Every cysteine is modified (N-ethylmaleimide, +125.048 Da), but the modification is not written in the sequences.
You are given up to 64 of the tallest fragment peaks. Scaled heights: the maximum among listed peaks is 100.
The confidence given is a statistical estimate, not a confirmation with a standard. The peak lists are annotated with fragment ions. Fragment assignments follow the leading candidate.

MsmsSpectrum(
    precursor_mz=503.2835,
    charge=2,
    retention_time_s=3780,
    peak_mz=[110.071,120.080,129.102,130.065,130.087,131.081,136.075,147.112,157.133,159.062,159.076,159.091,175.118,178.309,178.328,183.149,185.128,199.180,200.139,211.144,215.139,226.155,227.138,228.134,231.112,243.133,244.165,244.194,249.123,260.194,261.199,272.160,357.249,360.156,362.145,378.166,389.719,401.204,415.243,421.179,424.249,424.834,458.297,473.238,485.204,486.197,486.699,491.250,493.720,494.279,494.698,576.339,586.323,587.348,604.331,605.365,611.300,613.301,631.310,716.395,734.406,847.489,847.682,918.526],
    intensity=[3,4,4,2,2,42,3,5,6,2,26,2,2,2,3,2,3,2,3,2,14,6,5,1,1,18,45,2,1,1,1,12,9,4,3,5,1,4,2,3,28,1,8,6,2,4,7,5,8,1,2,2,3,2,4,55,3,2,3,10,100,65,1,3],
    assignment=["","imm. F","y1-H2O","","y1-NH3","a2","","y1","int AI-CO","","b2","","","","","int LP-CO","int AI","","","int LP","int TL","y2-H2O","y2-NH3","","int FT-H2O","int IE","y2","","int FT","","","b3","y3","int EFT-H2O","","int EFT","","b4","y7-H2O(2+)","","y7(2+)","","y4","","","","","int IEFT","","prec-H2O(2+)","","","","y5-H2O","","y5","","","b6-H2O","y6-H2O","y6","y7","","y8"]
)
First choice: SAIEFTLPK
Confidence: confident, 99%
Modified residues: none
Elemental formula: C47H76N10O14
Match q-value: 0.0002

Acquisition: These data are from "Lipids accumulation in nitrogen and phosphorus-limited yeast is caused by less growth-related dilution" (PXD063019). The study covers Yarrowia lipolytica and Rhodotorula toruloides. The sample: strain: IFO0880; material: cells; method: label-free data-dependent acquisition, Orbitrap Fusion Lumos. Digestion enzyme: trypsin. Fragmentation method: HCD.